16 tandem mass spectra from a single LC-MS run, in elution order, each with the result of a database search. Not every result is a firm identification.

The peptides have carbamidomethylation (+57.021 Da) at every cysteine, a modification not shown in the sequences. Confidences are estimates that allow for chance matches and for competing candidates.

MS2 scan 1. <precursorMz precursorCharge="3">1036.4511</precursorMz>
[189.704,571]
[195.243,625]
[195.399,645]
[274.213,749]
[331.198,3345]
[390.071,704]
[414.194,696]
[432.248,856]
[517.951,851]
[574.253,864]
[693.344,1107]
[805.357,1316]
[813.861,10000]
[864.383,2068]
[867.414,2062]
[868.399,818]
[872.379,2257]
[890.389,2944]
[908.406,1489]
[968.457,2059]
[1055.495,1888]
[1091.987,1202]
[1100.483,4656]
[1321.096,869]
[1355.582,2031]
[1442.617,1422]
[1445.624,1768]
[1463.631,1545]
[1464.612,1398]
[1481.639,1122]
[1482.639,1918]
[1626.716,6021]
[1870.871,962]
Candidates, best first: {"TSTAAGGSSSTPSNSSTPSSGN[Deamidated]QSTSSSSSTPSK": "possible", "TSTAAGGSSSTPSNSSTPSSGNQ[Deamidated]STSSSSSTPSK": "possible"}
Protein: Cytoskeleton protein RodZ-like C-terminal domain-containing protein (FEAC_01420, A0A0D8FY56); Protein's organism: Ferrimicrobium acidiphilum
Labelled peaks, taking the likeliest candidate: 331.198 [y3], 414.194 [b5-18], 432.248 [y4], 693.344 [y7], 805.357 [y17-17(2+)], 813.861 [y17(2+)], 864.383 [y18(2+)], 867.414 [y9], 890.389 [b11-18], 908.406 [b11], 968.457 [y10], 1055.495 [y11], 1100.483 [y23(2+)], 1355.582 [y14], 1442.617 [y15], 1463.631 [b17-18], 1464.612 [b17-17], 1481.639 [b17], 1482.639 [b17 iso1], 1626.716 [y17]

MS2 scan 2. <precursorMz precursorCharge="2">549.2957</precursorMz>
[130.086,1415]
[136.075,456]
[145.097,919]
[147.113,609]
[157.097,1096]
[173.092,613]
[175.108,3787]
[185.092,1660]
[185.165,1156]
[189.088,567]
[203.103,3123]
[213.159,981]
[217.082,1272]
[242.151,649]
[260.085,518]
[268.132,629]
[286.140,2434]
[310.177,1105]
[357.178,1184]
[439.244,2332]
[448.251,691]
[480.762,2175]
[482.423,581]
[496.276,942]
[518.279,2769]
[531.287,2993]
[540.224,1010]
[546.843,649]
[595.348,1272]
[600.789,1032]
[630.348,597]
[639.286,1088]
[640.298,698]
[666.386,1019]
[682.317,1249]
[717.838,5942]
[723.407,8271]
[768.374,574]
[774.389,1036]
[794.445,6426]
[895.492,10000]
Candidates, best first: {"TTTAGAVSVYK": "confident"}
Bonds covered: 8 of 10; Protein: Periplasmic oligopeptide-binding protein (oppA, A0A0D8FXN5); Protein's organism: Ferrimicrobium acidiphilum; Order taken from the database: S8-V9
Labelled peaks: 130.086 [y1-17], 136.075 [imm. Y], 145.097 [internal-TA-28], 147.113 [y1], 173.092 [internal-TA], 175.108 [a2], 185.092 [b2-18], 203.103 [b2], 286.140 [b3-18], 310.177 [y2], 357.178 [b4-18], 439.244 [y9-18(2+)], 448.251 [y9(2+)], 496.276 [y4], 595.348 [y5], 666.386 [y6], 723.407 [y7], 794.445 [y8], 895.492 [y9]

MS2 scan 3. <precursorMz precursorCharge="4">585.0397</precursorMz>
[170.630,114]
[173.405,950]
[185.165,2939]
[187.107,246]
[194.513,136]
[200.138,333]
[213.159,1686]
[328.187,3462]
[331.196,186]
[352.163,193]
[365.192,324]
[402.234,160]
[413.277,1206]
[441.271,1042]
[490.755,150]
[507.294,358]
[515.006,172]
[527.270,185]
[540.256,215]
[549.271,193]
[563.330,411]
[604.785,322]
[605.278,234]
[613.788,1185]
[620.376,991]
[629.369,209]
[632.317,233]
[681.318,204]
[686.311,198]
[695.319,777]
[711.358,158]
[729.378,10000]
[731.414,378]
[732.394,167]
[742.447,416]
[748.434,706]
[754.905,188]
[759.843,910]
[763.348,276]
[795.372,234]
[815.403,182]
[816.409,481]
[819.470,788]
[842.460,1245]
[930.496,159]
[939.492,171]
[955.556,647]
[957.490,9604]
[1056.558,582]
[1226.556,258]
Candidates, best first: {"GKDAIDGHTTTEYEAQINFVK": "probable"}
Bonds covered: 7 of 20; Protein: Lipoprotein LprG (FEAC_11590, A0A0D8FUR9); Protein's organism: Ferrimicrobium acidiphilum; Order taken from the database: G1-T11, N18-K21
Labelled peaks: 507.294 [y4], 540.256 [b11-18(2+)], 549.271 [b11(2+)], 604.785 [b12-18(2+)], 605.278 [b12-17(2+)], 613.788 [b12(2+)], 620.376 [y5], 686.311 [b13-18(2+)], 695.319 [b13(2+)], 731.414 [y6-17], 748.434 [y6], 759.843 [b14(2+)], 795.372 [b15(2+)], 819.470 [y7], 930.496 [y8-18], 1226.556 [b12]

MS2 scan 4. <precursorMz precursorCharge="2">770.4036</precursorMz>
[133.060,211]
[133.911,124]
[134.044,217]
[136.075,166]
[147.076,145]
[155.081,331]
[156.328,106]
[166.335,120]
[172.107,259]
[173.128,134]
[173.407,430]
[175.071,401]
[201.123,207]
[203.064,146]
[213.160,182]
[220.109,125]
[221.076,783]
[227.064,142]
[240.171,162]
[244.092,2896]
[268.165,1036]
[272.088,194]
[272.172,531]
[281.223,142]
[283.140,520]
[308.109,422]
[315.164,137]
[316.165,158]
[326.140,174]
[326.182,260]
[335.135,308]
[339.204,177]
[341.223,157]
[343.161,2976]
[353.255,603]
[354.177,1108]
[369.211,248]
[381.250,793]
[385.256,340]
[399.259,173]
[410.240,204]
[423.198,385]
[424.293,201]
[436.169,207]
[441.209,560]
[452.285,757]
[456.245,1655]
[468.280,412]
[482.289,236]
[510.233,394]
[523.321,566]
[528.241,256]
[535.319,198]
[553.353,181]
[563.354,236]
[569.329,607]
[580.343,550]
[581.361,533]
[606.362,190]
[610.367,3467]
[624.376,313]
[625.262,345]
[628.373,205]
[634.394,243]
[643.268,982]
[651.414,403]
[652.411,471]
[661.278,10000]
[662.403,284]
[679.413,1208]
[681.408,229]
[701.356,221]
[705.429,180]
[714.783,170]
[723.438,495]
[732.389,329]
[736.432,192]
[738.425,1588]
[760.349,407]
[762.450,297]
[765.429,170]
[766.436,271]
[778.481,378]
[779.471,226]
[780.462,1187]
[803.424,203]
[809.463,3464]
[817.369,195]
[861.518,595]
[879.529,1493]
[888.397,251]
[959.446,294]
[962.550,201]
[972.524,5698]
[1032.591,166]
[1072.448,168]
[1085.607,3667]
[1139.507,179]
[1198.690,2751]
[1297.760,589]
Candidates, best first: {"VTPGLIAAGVPGAGASSD": "confident"}
Bonds covered: 11 of 17; Protein: FtsX-like permease family protein (FEAC_14960, A0A0D8FUV1); Protein's organism: Ferrimicrobium acidiphilum; Order taken from the database: V1-T2, P3-L5, P11-A13, G14-A15
Labelled peaks: 134.044 [y1], 173.128 [a2], 201.123 [b2], 203.064 [y2-18], 221.076 [y2], 268.165 [internal-PGL], 283.140 [internal-PGAG], 308.109 [y3], 354.177 [internal-PGAGA], 369.211 [internal-TPGL], 381.250 [internal-PGLI], 436.169 [y5], 441.209 [internal-PGAGAS], 452.285 [internal-PGLIA], 468.280 [b5], 523.321 [internal-PGLIAA], 563.354 [b6-18], 581.361 [b6], 634.394 [b7-18], 643.268 [y8-18], 652.411 [b7], 661.278 [y8], 705.429 [b8-18], 723.438 [b8], 760.349 [y9], 762.450 [b9-18], 780.462 [b9], 817.369 [y10], 861.518 [b10-18], 879.529 [b10], 888.397 [y11], 959.446 [y12]

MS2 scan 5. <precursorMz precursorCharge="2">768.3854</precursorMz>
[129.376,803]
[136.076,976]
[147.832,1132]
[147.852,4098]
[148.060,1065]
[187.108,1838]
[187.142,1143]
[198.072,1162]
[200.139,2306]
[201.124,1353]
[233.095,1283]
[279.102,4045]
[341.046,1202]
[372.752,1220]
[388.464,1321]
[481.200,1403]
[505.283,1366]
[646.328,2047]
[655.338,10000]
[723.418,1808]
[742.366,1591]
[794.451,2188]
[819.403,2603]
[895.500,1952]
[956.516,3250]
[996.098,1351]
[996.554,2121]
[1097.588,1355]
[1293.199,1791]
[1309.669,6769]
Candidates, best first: {"SLITSGASPAAVTTME": "probable"}
Bonds covered: 6 of 15; Protein: Putative ABC transporter-binding protein (FEAC_27220, A0A0D8FQH5); Protein's organism: Ferrimicrobium acidiphilum; Order taken from the database: S1-L2, I3-S8, P9-A11
Labelled peaks: 148.060 [y1], 201.124 [b2], 279.102 [y2], 481.200 [y4], 819.403 [y8], 956.516 [b11]

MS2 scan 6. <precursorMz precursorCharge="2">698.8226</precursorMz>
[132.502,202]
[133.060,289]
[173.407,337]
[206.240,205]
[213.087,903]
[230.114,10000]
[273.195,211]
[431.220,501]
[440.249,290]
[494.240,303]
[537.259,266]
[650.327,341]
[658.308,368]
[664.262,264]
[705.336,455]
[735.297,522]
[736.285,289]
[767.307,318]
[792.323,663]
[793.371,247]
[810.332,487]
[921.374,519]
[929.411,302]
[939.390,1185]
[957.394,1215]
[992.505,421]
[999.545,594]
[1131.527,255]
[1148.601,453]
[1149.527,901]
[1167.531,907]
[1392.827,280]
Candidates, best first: {"TASSYDGAGFPIPN": "probable"}
Bonds covered: 4 of 13; Protein: Lipoprotein (FEAC_11300, A0A0D8FY41); Protein's organism: Ferrimicrobium acidiphilum; Order taken from the database: T1-G9, P11-I12
Labelled peaks: 133.060 [y1], 213.087 [y2-17], 230.114 [y2], 440.249 [y4], 664.262 [b7-18], 735.297 [b8-18], 792.323 [b9-18], 810.332 [b9], 939.390 [b10-18], 957.394 [b10], 1149.527 [b12-18], 1167.531 [b12]

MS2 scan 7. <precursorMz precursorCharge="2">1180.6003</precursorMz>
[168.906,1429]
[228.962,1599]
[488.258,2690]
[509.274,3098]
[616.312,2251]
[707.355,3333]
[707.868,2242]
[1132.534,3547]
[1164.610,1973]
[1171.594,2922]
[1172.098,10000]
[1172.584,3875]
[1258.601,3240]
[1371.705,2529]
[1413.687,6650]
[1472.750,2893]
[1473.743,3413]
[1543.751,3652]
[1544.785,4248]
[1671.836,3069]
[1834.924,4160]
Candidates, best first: {"QGNLLYQATLNSGAAQ[Deamidated]LGAAGAGGR": "possible", "QGNLLYQATLN[Deamidated]SGAAQLGAAGAGGR": "unlikely"}
Protein: Flagellar hook protein FlgE (flgE, A0A0D8FTH9); Protein's organism: Ferrimicrobium acidiphilum
Labelled peaks, taking the likeliest candidate: 488.258 [y6], 509.274 [b5-17], 616.312 [y8], 1171.594 [prec-18(2+)], 1172.098 [prec-17(2+)], 1258.601 [y15], 1371.705 [y16], 1413.687 [b14-18], 1472.750 [y17], 1473.743 [y17 iso1], 1671.836 [y19], 1834.924 [y20]

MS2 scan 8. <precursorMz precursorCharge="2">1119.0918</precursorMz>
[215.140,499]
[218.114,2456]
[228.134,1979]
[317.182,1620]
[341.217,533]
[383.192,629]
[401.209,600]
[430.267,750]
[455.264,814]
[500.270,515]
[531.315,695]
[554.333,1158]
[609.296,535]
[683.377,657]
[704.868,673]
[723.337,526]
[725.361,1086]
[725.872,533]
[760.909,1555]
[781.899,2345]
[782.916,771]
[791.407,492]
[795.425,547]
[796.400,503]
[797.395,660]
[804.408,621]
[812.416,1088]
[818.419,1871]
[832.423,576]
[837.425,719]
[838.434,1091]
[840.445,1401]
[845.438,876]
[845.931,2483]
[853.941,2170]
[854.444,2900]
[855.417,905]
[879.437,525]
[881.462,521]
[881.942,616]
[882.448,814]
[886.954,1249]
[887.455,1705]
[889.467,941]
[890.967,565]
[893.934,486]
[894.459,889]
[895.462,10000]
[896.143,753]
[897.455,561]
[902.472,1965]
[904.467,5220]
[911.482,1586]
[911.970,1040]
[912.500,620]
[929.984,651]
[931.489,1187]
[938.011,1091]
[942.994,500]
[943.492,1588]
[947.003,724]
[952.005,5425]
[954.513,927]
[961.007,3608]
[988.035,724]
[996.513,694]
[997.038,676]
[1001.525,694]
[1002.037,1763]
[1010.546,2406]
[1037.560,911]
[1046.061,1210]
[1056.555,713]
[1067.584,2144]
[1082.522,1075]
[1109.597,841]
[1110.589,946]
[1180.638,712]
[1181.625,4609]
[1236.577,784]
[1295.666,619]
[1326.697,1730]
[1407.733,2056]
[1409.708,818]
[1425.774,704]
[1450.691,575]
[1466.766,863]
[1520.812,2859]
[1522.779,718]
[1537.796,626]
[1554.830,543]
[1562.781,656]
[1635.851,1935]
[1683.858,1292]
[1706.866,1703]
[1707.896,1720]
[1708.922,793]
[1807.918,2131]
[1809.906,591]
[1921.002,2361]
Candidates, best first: {"VQLNVEEVRNPELDATLVAQ": "confident"}
Bonds covered: 17 of 19; Protein: Small ribosomal subunit protein uS3 (rpsC, A0A0D8FWT4); Protein's organism: Ferrimicrobium acidiphilum; Order taken from the database: V1-Q2, P11-E12
Labelled peaks: 215.140 [internal-TL], 218.114 [y2], 228.134 [b2], 317.182 [y3], 341.217 [b3], 430.267 [y4], 455.264 [b4], 531.315 [y5], 554.333 [b5], 683.377 [b6], 704.868 [y13-17(2+)], 760.909 [b13(2+)], 812.416 [b7], 818.419 [b14(2+)], 845.438 [b15-17(2+)], 853.941 [b15(2+)], 854.444 [b15(2+) iso1], 894.459 [b8-17], 895.462 [b16-18(2+)], 904.467 [b16(2+)], 911.482 [b8], 952.005 [b17-18(2+)], 961.007 [b17(2+)], 996.513 [y18-18(2+)], 1001.525 [b18-18(2+)], 1002.037 [b18-17(2+)], 1010.546 [b18(2+)], 1037.560 [b19-17(2+)], 1046.061 [b19(2+)], 1056.555 [y10], 1067.584 [b9], 1110.589 [prec-17(2+)], 1181.625 [b10], 1326.697 [y12], 1407.733 [b12], 1425.774 [y13], 1520.812 [b13], 1537.796 [y14-17], 1554.830 [y14], 1635.851 [b14], 1683.858 [y15], 1706.866 [b15], 1807.918 [b16], 1921.002 [b17]

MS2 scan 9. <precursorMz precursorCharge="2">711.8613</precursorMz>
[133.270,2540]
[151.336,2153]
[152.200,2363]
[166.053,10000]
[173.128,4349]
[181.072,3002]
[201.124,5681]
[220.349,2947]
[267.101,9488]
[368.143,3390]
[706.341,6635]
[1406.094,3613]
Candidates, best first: {"SLITSGASPAAVTTM[Oxidation]": "probable"}
Bonds covered: 5 of 14; Protein: Putative ABC transporter-binding protein (FEAC_27220, A0A0D8FQH5); Protein's organism: Ferrimicrobium acidiphilum; Order taken from the database: S1-L2, I3-S8, P9-V12
Labelled peaks: 166.053 [y1], 173.128 [a2], 201.124 [b2], 267.101 [y2], 368.143 [y3], 706.341 [y7]

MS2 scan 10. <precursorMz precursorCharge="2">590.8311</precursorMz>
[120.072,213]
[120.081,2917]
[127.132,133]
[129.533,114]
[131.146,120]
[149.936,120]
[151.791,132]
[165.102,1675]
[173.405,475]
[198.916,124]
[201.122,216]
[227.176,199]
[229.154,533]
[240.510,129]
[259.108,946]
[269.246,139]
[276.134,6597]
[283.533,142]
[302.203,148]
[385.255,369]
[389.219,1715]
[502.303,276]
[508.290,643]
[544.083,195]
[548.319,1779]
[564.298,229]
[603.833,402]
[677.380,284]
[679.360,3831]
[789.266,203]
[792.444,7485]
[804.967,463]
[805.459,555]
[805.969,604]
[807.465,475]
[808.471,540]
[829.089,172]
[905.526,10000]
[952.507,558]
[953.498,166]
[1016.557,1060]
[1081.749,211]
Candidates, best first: {"FQILMYRPL": "confident"}
Bonds covered: 6 of 8; Order taken from the database: F1-Q2, P8-L9
Labelled peaks: 120.081 [imm. F], 227.176 [internal-IL], 229.154 [y2], 259.108 [b2-17], 276.134 [b2], 385.255 [y3], 389.219 [b3], 502.303 [b4], 548.319 [y4], 564.298 [internal-LMYR], 679.360 [y5], 792.444 [y6], 905.526 [y7], 952.507 [b7], 1016.557 [y8-17]

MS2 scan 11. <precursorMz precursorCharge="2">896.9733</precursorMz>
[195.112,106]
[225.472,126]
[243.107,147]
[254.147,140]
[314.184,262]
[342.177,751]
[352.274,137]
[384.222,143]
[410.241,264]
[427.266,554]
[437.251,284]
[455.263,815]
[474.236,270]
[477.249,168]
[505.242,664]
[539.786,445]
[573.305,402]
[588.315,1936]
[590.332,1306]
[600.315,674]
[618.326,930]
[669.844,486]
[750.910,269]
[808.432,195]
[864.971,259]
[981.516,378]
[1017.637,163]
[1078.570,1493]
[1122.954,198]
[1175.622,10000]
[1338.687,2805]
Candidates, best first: {"IGAGGVYPPPAGYFASLR": "possible"}
Labelled peaks: 195.112 [internal-PP], 243.107 [internal-GAGG], 427.266 [a6], 437.251 [b6-18], 455.263 [b6], 539.786 [y10(2+)], 588.315 [y11(2+)], 590.332 [a7], 600.315 [b7-18], 618.326 [b7], 669.844 [y12(2+)], 981.516 [y9], 1078.570 [y10], 1175.622 [y11], 1338.687 [y12]

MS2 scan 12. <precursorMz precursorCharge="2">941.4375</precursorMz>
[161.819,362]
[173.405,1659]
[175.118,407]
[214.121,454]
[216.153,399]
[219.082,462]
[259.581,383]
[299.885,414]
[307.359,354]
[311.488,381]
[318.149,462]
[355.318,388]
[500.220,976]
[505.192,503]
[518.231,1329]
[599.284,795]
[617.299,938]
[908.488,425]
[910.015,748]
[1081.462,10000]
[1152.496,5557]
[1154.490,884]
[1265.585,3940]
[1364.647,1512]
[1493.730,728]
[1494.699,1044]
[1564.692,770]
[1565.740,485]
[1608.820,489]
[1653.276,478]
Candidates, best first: {"SMVAEVIAPFADEW[Dioxidation]ER": "unlikely"}
Labelled peaks: 175.118 [y1], 219.082 [b2], 318.149 [b3], 500.220 [b5-18], 518.231 [b5], 599.284 [b6-18], 617.299 [b6], 1081.462 [y8], 1152.496 [y9], 1265.585 [y10], 1364.647 [y11]

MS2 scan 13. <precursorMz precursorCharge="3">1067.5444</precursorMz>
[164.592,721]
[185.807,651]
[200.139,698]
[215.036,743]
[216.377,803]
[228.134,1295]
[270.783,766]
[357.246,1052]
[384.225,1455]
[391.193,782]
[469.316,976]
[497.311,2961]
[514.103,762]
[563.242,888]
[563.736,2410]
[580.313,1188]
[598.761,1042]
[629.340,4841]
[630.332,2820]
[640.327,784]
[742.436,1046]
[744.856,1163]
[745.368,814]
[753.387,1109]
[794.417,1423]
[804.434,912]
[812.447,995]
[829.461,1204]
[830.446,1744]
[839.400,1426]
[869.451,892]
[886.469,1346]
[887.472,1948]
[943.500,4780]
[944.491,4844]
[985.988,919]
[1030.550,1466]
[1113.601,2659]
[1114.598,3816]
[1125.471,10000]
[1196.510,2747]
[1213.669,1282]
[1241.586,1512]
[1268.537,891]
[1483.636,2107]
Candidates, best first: unknown

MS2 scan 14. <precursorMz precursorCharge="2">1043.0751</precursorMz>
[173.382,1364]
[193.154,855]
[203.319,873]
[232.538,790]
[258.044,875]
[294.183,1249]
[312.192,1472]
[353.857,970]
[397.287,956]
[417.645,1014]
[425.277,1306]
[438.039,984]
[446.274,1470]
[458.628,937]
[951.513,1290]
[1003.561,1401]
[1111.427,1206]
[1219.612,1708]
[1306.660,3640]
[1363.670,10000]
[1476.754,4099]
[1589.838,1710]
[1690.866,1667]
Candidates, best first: {"LAPITLLGSSESELLDAVTR": "probable"}
Bonds covered: 8 of 19; Protein: HTH-type transcriptional regulator RpiR (rpiR, A0A0D8FVC1); Protein's organism: Ferrimicrobium acidiphilum; Order taken from the database: L1-I4, S10-E11, S12-D16, A17-R20
Labelled peaks: 294.183 [internal-PIT-18], 312.192 [internal-PIT], 425.277 [internal-PITL], 446.274 [y4], 1003.561 [y9], 1219.612 [y11], 1306.660 [y12], 1363.670 [y13], 1476.754 [y14], 1589.838 [y15], 1690.866 [y16]

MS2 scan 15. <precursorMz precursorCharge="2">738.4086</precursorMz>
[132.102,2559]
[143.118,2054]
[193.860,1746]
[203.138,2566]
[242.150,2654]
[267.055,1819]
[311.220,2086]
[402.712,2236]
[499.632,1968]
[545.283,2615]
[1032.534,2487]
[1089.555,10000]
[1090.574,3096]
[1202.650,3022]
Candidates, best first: {"GLAELGSGLAYGLAAL": "probable"}
Bonds covered: 6 of 15; Protein: ATP synthase subunit c (atpE, A0A0D8FYN3); Protein's organism: Ferrimicrobium acidiphilum; Order taken from the database: G1-A3, E4-Y11
Labelled peaks: 132.102 [y1], 143.118 [a2], 203.138 [y2], 242.150 [b3], 1032.534 [b11], 1089.555 [b12], 1202.650 [b13]

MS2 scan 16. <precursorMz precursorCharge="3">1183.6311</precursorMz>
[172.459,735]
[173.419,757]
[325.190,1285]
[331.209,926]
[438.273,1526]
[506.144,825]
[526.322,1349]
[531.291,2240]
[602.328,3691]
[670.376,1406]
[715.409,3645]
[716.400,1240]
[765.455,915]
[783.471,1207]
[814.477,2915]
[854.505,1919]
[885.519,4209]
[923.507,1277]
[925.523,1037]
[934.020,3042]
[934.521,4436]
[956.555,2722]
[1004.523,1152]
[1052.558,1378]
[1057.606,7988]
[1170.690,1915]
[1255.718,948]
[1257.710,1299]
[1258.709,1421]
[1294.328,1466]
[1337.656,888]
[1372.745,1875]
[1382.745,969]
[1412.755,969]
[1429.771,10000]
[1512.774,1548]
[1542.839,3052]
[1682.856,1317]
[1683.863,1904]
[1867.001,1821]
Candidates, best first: {"VALEIGSIASQLAEQGN[Deamidated]PNLIGDSITAAVLAEAGVR": "possible", "VALEIGSIASQLAEQGNPN[Deamidated]LIGDSITAAVLAEAGVR": "unlikely", "VALEIGSIASQLAEQ[Deamidated]GNPNLIGDSITAAVLAEAGVR": "unlikely", "VALEIGSIASQ[Deamidated]LAEQGNPNLIGDSITAAVLAEAGVR": "unlikely"}
Protein: Formiminotransferase-cyclodeaminase (FEAC_16140, A0A0D8FTS9); Protein's organism: Ferrimicrobium acidiphilum
Labelled peaks, taking the likeliest candidate: 325.190 [internal-PNL], 331.209 [y3], 438.273 [internal-PNLI], 526.322 [b5], 531.291 [y5], 602.328 [y6], 670.376 [b7], 715.409 [y7], 765.455 [b8-18], 783.471 [b8], 814.477 [y8], 854.505 [b9], 885.519 [y9], 923.507 [b10-18], 934.020 [y19(2+)], 934.521 [y19(2+) iso1], 956.555 [y10], 1052.558 [b11-17], 1057.606 [y11], 1170.690 [y12], 1257.710 [y13], 1258.709 [y13 iso1], 1372.745 [y14], 1382.745 [b14], 1412.755 [y15-17], 1429.771 [y15], 1542.839 [y16], 1682.856 [b17], 1683.863 [b17 iso1], 1867.001 [y19]

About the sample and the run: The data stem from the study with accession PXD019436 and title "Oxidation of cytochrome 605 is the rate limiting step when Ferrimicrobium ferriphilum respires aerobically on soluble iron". Sample: Ferrimicrobium acidiphilum DSM 19497. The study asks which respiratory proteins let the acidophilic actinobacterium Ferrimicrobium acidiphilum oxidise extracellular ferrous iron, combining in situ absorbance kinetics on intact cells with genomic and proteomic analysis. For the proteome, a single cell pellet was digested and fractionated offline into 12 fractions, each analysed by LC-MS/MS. Recorded for this sample: strain: DSM 19497; material: cells. Proteins were subjected to digestion with trypsin. The instrument in this experiment was Orbitrap Fusion; ions were fragmented by HCD.